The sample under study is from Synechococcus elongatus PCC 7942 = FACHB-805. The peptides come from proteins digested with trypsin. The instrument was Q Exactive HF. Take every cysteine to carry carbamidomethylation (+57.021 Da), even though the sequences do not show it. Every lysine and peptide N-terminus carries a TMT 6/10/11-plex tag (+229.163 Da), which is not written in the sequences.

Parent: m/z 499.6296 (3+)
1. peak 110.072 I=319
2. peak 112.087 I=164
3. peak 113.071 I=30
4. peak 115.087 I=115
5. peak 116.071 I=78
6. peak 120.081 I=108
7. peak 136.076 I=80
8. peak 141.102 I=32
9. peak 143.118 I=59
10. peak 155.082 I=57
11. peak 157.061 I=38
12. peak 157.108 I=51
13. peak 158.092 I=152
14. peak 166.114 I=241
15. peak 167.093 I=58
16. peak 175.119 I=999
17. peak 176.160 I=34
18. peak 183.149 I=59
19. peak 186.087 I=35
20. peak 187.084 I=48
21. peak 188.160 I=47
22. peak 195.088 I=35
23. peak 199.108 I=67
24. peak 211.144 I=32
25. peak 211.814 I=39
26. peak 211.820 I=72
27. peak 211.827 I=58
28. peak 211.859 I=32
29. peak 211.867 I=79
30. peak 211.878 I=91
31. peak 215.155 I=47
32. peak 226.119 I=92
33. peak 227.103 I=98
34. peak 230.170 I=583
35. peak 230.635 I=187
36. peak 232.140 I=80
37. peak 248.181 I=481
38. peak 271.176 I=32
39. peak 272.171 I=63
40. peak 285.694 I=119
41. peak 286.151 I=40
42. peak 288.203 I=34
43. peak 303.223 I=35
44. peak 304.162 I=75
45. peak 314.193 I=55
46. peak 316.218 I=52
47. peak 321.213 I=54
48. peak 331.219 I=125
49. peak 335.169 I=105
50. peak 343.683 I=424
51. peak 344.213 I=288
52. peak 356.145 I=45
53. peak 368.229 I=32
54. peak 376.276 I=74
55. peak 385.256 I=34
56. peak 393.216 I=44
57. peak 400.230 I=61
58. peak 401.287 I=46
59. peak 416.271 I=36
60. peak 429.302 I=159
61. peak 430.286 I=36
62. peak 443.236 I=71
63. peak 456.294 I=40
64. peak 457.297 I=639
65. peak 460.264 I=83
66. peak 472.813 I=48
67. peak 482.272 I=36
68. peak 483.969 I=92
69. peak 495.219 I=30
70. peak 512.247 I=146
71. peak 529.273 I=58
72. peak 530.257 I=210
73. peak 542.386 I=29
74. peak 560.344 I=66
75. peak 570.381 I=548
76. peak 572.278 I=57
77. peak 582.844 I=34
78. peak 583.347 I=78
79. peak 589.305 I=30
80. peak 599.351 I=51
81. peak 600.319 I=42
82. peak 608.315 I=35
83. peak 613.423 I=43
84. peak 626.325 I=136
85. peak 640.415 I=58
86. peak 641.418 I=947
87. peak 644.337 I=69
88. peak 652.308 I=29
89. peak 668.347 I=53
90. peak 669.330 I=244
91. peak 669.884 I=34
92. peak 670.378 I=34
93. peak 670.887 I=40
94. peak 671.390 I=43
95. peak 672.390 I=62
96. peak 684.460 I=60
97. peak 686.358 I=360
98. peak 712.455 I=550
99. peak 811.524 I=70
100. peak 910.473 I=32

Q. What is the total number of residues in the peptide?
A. Its length is 11 residues.

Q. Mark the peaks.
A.
* 112.087 = imm R-NH3
* 157.108 = y1-H2O
* 158.092 = y1-NH3
* 166.114 = y2 2+
* 175.119 = y1
* 199.108 = internal-PE-CO
* 227.103 = internal-PE
* 230.170 = whole tag
* 230.635 = y3 2+
* 286.151 = y4-H2O 2+
* 314.193 = y2-NH3
* 316.218 = a1
* 331.219 = y2
* 335.169 = y5-NH3 2+
* 343.683 = y5 2+
* 344.213 = b1
* 356.145 = internal-PEE
* 393.216 = y6 2+
* 429.302 = a2
* 443.236 = y3-NH3
* 457.297 = b2
* 460.264 = y3
* 512.247 = internal-PEER
* 542.386 = a3
* 570.381 = b3
* 572.278 = y4-NH3
* 589.305 = y4
* 613.423 = a4
* 641.418 = b4
* 668.347 = y5-H2O
* 669.330 = y5-NH3
* 684.460 = a5
* 686.358 = y5
* 712.455 = b5
* 811.524 = b6
* 910.473 = y8-NH3

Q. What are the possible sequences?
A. NILAAVPEERR
ID confidence: almost certain

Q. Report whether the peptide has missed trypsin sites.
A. The missed-cleavage count is 1, with no cut after R10.

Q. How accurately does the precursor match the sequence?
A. Referenced to the computed m/z of 499.6297, the error is -0.3 ppm.

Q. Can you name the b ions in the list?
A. b1, b2, b3, b4, b5 and b6.